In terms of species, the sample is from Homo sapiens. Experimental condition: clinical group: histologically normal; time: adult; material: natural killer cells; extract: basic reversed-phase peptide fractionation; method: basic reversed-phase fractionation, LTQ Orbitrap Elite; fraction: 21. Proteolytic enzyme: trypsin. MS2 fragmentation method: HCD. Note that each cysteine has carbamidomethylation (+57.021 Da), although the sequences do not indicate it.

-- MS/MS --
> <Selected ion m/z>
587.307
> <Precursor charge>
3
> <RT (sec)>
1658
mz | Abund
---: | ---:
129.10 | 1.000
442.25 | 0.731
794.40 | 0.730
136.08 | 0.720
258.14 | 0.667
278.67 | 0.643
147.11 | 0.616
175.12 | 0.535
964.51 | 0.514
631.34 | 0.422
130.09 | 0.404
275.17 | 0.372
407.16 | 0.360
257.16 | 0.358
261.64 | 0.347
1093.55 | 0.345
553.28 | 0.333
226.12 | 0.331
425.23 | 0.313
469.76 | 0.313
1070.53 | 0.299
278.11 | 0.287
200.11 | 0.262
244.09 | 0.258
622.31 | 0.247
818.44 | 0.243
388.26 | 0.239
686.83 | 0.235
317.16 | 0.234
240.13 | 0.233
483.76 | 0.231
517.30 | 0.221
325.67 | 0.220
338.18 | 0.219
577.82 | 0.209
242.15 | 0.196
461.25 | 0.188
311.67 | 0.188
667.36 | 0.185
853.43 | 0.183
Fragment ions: y1 +K (147.11) | y2 +Q (275.17) | y3 +L (388.26) | y4 +E (517.30) | y5 +N (631.34) | y6 +Y (794.40) | y8 +GL (964.51) | y9 +E (1093.55) | b1 +[+43.0058]-R (200.11) | b3 +KN (442.25) | b5 +PQ (667.36) | b7 +EG (853.43) | b8^2 +L (483.76) | b10^2 +YN (622.31) | b11^2 +E (686.83) | y1-H2O (129.10) | y1-NH3 (130.09) | y2-H2O (257.16) | y2-NH3 (258.14) | b3-NH3 (425.23) | b4-NH3^2 (261.64) | b5-NH3^2 (325.67) | internal PQ (226.12) | internal LQ (242.15) | internal NE (244.09) | internal YN (278.11) | internal YNE (407.16) | imm Y (136.08)
Proposed peptides: {"[+43.0058]-RKNPQEGLYNELQK": "99%"}
Modifications: carbamylation on the N-terminus; Calculated mass: 1758.9013 Da; Intensity explained: 75%; Bond coverage: 11 of 13; Protein: T-cell surface glycoprotein CD3 zeta chain (CD247, P20963); Position in protein: 103-116; Species: Homo sapiens; Observed mass: 1758.899 Da